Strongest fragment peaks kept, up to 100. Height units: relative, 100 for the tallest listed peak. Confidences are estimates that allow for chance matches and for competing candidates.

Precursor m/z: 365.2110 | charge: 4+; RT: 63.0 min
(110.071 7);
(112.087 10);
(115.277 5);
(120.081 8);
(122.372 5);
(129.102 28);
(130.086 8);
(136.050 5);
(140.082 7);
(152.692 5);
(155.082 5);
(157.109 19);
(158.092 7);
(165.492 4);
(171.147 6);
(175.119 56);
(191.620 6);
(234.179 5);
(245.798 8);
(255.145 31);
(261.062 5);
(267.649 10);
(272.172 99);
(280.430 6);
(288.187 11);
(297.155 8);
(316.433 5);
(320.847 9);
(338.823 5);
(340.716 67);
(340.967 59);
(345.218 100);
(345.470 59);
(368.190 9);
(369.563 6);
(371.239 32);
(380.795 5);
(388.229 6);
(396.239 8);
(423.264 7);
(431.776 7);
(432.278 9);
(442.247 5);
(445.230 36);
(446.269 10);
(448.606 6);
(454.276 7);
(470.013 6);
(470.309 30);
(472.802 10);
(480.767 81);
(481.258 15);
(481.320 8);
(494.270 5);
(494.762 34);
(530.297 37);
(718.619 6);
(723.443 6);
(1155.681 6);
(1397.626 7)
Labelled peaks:
y1 +R 175.119
y2 +P 272.172
y3 +V 371.239
y4 +V 470.309
y7 +PGV 723.443
b2²⁺ +RR 157.109
b5²⁺ +S[Phospho]VR 368.190
b5³⁺ 245.798
b7²⁺ +PG 445.230
b7³⁺ 297.155
b8²⁺ +V 494.762
y1-NH3 158.092
y2-NH3 255.145
b3-H3PO4²⁺ 191.620
b7-H3PO4²⁺ 396.239
precursor-H3PO4⁴⁺ 340.716
internal PG 155.082
imm. R-NH3 112.087
precursor-H3PO4⁴⁺ M+1 340.967
Rank 1: RRS[Phospho]VRPGVVVPR
Est. probability: 0.99
Elemental formula: C59H109N24O17P
Precursor error: +0.6 ppm
Matched intensity: 49%
Bonds covered: 7 of 11
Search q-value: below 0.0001
Protein: Ankyrin repeat domain-containing protein 33B (ANKRD33B, A6NCL7)
Location: 414-425
Protein's organism: Homo sapiens
Neutral mass: 1456.815 Da
Residues the ladder does not order: S3-R5, P6-G7

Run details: The analysed material came from Homo sapiens. Sample conditions: health: multiple myeloma; strain: AMO-1; extract: phosphopeptide enrichment (Fe3+-IMAC). Proteins were proteolysed with trypsin. Note that the data were acquired on Q Exactive Plus with HCD fragmentation.